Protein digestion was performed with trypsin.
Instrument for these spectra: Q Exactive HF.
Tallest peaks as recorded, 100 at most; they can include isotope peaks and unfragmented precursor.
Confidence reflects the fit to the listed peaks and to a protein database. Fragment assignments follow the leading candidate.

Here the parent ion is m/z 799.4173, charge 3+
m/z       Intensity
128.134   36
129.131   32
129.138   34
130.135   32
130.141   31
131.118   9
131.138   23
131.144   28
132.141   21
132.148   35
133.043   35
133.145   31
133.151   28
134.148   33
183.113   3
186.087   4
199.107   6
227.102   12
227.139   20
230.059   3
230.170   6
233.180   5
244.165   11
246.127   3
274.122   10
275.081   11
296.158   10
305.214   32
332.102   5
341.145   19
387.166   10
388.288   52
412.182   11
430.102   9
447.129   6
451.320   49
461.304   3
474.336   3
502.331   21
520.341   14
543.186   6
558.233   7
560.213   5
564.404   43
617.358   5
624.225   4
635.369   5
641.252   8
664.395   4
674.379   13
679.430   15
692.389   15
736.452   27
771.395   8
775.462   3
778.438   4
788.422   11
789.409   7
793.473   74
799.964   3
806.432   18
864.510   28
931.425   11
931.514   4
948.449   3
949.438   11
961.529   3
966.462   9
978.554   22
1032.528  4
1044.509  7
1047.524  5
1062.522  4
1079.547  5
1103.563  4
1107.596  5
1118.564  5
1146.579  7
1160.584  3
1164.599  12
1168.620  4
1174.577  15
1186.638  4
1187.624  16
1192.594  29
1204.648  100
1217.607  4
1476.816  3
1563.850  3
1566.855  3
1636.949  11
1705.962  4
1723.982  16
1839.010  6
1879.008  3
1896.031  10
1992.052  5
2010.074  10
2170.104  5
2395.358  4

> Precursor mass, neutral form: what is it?
2395.230 Da, the result of (m/z minus 1.00728) times 3.

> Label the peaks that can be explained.
y1 +K[TMTpro] (451.320) | y2 +L (564.404) | y3 +D (679.430) | y4 +G (736.452) | y5 +G (793.473) | y6 +A (864.510) | y7 +N (978.554) | y8 +E (1107.596) | y9 +P (1204.648) | y10 +K[TMTpro] (1636.949) | y11 +S (1723.982) | y12 +D (1839.010) | y13 +G (1896.031) | y14 +N (2010.074) | y15 +C[Carbamidomethyl] (2170.104) | b2 +[Acetyl]-AL (227.139) | b3 +C[Carbamidomethyl] (387.166) | b5 +NG (558.233) | b8 +DSK[TMTpro] (1192.594) | y5-H2O (775.462) | y7-NH3 (961.529) | y9-H2O (1186.638) | y9-NH3 (1187.624) | y11-H2O (1705.962) | y13-NH3 (1879.008) | y14-H2O (1992.052) | b8-H2O (1174.577) | a8 (1164.599) | internal-NA (186.087) | internal-PE-CO (199.107) | internal-PE (227.102) | internal-LC[Carbamidomethyl]-CO (246.127) | internal-LC[Carbamidomethyl] (274.122) | internal-C[Carbamidomethyl]N (275.081) | internal-C[Carbamidomethyl]NG (332.102) | internal-PEN (341.145) | internal-PENA (412.182) | internal-C[Carbamidomethyl]NGD (447.129) | internal-SK[TMTpro]-H2O (502.331) | internal-SK[TMTpro] (520.341) | internal-DSK[TMTpro]-H2O (617.358) | internal-DSK[TMTpro] (635.369) | internal-GDSK[TMTpro] (692.389) | Imm-C(cam) (133.043) | tag ion (305.214) | reporter ion (128.134) | reporter ion (129.131) | reporter ion (129.138) | reporter ion (130.135) | reporter ion (130.141) | reporter ion (131.138) | reporter ion (131.144) | reporter ion (132.141) | reporter ion (132.148) | reporter ion (133.145) | reporter ion (133.151) | reporter ion (134.148)

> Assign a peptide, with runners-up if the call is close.
1. [Acetyl]-ALC[Carbamidomethyl]NGDSK[TMTpro]PENAGGDLK[TMTpro]	99%